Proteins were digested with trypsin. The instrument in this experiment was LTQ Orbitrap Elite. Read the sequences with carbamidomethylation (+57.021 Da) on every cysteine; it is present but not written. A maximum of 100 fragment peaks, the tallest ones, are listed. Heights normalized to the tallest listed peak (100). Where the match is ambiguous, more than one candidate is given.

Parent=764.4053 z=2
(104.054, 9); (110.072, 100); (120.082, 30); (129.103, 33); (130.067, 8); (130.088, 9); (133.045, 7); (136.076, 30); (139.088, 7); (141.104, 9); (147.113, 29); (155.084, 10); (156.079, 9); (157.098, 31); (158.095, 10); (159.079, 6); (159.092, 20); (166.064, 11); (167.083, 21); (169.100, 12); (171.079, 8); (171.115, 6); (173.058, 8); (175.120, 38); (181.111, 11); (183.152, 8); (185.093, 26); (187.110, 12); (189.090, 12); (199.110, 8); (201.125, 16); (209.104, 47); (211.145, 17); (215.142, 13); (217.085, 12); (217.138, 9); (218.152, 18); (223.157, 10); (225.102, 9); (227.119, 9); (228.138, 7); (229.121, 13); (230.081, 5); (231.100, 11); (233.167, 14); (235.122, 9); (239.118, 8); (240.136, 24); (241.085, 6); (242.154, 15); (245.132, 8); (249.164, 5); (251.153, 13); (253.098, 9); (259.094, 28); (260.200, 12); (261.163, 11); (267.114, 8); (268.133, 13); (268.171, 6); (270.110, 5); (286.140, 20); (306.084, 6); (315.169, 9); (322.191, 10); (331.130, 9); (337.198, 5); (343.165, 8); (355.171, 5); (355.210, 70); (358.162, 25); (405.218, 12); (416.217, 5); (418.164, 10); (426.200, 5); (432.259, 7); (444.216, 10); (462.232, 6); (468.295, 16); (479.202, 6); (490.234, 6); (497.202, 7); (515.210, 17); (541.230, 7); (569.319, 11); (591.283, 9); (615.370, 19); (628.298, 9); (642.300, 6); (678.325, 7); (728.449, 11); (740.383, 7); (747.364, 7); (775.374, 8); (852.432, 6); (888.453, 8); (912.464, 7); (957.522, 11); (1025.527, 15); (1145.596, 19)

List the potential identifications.
GDLPSTGGDIFIHAK
How sure: very high
Runners-up: n/a

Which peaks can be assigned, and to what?
Imm-H = 110.072, Imm-F = 120.082, y1-H2O = 129.103, y1-NH3 = 130.088, y1 = 147.113, b2 = 173.058, y2-NH3 = 201.125, y2 = 218.152, int GGD = 230.081, b3-H2O = 268.133, b3 = 286.140, int IHA = 322.191, y3-H2O = 337.198, int PSTG = 343.165, y3 = 355.210, y4 = 468.295, int PSTGGD = 515.210, y5 = 615.370, b7 = 628.298, y6 = 728.449, y9 = 957.522, y11 = 1145.596